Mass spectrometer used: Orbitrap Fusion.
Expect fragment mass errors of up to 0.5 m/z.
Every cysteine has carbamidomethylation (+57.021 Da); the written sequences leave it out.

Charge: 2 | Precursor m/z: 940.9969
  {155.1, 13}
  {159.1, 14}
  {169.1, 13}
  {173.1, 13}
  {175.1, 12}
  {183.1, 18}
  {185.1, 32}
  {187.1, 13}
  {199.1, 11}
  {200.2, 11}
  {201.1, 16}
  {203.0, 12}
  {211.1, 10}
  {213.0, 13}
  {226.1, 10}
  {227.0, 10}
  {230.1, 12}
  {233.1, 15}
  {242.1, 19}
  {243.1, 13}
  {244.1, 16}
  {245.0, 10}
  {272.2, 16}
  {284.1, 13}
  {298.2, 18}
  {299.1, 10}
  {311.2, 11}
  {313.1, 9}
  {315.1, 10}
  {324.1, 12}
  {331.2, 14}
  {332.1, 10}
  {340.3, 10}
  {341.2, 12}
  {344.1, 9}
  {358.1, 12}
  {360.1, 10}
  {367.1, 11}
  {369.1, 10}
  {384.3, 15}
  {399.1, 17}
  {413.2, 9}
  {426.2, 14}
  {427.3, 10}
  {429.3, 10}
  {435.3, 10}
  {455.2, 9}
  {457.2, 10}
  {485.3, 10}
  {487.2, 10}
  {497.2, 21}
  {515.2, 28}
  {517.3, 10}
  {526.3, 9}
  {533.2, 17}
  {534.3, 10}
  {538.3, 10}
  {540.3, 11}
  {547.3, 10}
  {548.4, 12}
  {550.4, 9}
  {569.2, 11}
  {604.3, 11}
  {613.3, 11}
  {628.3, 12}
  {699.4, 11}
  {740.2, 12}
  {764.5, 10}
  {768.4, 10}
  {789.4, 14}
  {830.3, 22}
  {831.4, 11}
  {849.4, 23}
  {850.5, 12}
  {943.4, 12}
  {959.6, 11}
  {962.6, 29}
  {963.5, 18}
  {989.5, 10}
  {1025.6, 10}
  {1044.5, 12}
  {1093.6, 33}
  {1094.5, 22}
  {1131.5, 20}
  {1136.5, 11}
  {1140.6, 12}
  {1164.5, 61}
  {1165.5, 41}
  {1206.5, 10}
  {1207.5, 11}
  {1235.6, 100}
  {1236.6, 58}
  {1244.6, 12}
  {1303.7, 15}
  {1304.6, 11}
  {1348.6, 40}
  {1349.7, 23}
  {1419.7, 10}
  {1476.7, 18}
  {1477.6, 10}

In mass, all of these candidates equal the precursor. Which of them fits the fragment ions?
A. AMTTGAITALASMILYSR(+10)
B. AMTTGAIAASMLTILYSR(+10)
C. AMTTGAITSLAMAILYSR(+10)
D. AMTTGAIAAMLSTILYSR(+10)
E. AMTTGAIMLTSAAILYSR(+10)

Result: D, AMTTGAIAAMLSTILYSR(+10). Matched b and y ion counts: 11 for A, 14 for B, 11 for C, 16 for D and 11 for E.

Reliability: 0.99
Assigned peaks:
175.1 a_2+
185.1 y_1+
203.0 b_2+
272.2 y_2+
435.3 y_3+
515.2 b_6-H2O+
533.2 b_6+
547.3 y_9++
548.4 y_4+
628.3 b_7-H2O+
699.4 b_8-H2O+
789.4 y_15++
849.4 y_7+
850.5 y_7+ iso1
962.6 y_8+
963.5 y_8+ iso1
1093.6 y_9+
1094.5 y_9+ iso1
1164.5 y_10+
1165.5 y_10+ iso1
1235.6 y_11+
1236.6 y_11+ iso1
1348.6 y_12+
1349.7 y_12+ iso1
1419.7 y_13+
1476.7 y_14+
1477.6 y_14+ iso1